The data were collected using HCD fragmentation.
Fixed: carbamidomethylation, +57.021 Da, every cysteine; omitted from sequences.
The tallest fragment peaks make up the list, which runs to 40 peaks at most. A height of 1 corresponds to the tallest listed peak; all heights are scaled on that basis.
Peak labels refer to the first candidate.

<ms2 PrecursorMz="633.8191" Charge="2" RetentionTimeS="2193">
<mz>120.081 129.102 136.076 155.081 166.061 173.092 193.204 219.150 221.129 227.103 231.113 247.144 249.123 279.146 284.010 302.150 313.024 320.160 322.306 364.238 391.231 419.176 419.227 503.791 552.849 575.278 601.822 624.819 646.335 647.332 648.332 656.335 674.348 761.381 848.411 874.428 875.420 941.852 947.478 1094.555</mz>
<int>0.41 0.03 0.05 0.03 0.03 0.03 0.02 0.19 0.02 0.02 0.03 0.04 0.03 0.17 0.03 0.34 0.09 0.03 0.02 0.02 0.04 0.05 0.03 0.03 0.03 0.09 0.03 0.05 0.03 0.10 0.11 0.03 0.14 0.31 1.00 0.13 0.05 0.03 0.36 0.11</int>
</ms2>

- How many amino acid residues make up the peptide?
  Its length is 12 residues.

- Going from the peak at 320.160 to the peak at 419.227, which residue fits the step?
  The residue mass of valine (V) is 99.068, which matches the gap of 99.067.

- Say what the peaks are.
  y4	419.176
y5	575.278
y6	674.348
y7	761.381
y8	848.411
y9	947.478
y10	1094.555
b2	173.092
b3	320.160
b4	419.227
y6-H2O	656.335
b2-H2O	155.081
b3-H2O	302.150
a4	391.231
p-H2O(2+)	624.819
internal FV-CO	219.150
internal TF-CO	221.129
internal PE	227.103
internal TF-H2O	231.113
internal FV	247.144
internal TF	249.123
Imm-F	120.081

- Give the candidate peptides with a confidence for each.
  ATFVSSVRPESS, secure

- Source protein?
  Taperin (TPRN, Q4KMQ1), residues 637 to 648.

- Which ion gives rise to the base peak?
  That peak, m/z 848.411, is y8: the last 8 residues (SSVRPESS), charge 1+.

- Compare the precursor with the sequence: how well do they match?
  The calculated m/z is 633.8199, so the error is -1.2 ppm.